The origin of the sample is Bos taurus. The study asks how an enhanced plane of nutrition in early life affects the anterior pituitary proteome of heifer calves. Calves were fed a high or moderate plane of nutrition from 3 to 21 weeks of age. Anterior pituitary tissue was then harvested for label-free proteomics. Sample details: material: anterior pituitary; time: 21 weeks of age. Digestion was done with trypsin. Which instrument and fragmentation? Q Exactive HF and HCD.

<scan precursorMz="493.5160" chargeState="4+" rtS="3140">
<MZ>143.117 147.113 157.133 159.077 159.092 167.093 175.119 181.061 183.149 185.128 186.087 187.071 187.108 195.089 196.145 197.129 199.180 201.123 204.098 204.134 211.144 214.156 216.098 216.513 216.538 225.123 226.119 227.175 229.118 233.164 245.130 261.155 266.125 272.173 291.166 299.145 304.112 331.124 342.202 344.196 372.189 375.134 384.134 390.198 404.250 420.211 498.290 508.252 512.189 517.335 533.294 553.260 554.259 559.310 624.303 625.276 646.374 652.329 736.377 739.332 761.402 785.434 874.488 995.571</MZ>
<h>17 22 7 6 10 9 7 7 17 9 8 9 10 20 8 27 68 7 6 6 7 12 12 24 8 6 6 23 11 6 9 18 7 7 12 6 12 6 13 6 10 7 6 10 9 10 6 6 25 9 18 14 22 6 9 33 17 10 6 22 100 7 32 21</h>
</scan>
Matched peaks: 147.113 (y1) | 214.156 (a2) | 225.123 (b2-NH3) | 404.250 (y4) | 498.290 (y9++) | 517.335 (y5) | 554.259 (b5-H2O) | 785.434 (y7) | 995.571 (y9)
Likeliest peptide: QLSQDPIGHPIMHLSGIK
Estimated confidence: very likely, 90%
Next best: n/a
Theoretical neutral mass: 1970.0408 Da; Matched intensity: 12%; Protein: Aldehyde oxidase 1 (AOX1, P48034); Precursor neutral mass: 1970.035 Da
Looks chimeric with: ILDLIESGK, 2+, precursor 494.29. Ions: 204.134 (y2) | 227.175 (b2) | 291.166 (y3) | 342.202 (b3) | 420.211 (y4) | 533.294 (y5) | 646.374 (y6) | 761.402 (y7) | 874.488 (y8)